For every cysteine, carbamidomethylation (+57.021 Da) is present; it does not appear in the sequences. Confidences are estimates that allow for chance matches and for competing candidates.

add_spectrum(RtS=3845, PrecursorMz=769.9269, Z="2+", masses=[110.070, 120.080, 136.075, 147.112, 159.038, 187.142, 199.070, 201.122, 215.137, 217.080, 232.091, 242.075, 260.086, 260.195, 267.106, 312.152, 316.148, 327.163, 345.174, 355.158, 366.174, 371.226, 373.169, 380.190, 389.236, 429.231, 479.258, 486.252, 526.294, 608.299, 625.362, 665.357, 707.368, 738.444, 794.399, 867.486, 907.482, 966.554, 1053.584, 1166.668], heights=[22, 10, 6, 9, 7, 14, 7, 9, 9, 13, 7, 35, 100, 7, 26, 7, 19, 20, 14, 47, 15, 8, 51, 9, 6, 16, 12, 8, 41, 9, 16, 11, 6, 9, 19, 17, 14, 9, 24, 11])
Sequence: (carb)-DTLLSVEIVHELK (firm, 99%)
PTMs: carbamylation on the N-terminus | Formula: C68H115N17O23 | Monoisotopic mass: 1537.8352 Da | Explained intensity: 82% | Protein: Cap-specific mRNA (nucleoside-2'-O-)-methyltransferase 1 (CMTR1, Q8N1G2) | Stretches of unproven order: none
Peak identities: y1 = 147.112, y2 = 260.195, y3 = 389.236, y4 = 526.294, y5 = 625.362, y6 = 738.444, y7 = 867.486, y8 = 966.554, y9 = 1053.584, y10 = 1166.668, b1 = 159.038, b2 = 260.086, b3 = 373.169, b4 = 486.252, y3-H2O = 371.226, b2-H2O = 242.075, b3-H2O = 355.158, a2 = 232.091, a3 = 345.174, internal TL-CO = 187.142, internal LS = 201.122, internal TL = 215.137, internal HE = 267.106, internal SVE = 316.148, internal VHE = 366.174, internal HEL = 380.190, internal LSVE = 429.231, internal EIVH = 479.258, imm H = 110.070

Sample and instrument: The sample under study is from Homo sapiens. The proteins were cleaved with trypsin. Fragmentation used: HCD.